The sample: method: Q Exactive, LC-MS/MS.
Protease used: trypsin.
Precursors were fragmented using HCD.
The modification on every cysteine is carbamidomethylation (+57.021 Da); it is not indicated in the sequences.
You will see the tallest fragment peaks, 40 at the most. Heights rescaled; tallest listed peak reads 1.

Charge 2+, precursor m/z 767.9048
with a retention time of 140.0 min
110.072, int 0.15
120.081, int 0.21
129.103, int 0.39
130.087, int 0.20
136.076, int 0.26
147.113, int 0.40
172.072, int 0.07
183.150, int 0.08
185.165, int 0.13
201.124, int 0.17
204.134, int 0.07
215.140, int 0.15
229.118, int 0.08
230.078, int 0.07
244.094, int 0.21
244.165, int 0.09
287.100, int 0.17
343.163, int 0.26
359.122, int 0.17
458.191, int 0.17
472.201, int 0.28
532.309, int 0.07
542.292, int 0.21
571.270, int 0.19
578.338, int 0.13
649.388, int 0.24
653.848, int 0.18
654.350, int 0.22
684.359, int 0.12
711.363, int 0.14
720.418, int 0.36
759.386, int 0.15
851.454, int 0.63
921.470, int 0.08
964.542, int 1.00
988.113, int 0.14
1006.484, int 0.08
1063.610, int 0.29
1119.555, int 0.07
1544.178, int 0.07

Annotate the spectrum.
120.081 is immonium F | 129.103 is y(1)-H2O+ | 130.087 is y(1)-NH3+ | 147.113 is y(1)+ | 201.124 is a(2)+ | 229.118 is b(2)+ | 230.078 is internal DN | 244.094 is internal NE | 343.163 is b(3)+ | 359.122 is internal DNE | 458.191 is internal DNEV | 472.201 is b(4)+ | 532.309 is y(9)++ | 571.270 is b(5)+ | 578.338 is y(4)+ | 649.388 is y(5)+ | 653.848 is y(11)++ | 654.350 is y(11)++ 13C | 684.359 is b(6)+ | 711.363 is y(12)++ | 720.418 is y(6)+ | 759.386 is prec-NH3++ | 851.454 is y(7)+ | 964.542 is y(8)+ | 1063.610 is y(9)+

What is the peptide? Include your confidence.
IDNEVLMAAFQRK (confidence 99%)

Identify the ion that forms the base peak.
The peak at m/z 964.542 is the ion y(8)+, which here means the last 8 residues (LMAAFQRK), charge 1+.

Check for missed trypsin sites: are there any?
Missed sites: 1, after R12.

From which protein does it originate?
Protein mono-ADP-ribosyltransferase PARP9 (PARP9, Q8IXQ6), residues 674 to 686.

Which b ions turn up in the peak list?
b2, b3, b4, b5 and b6.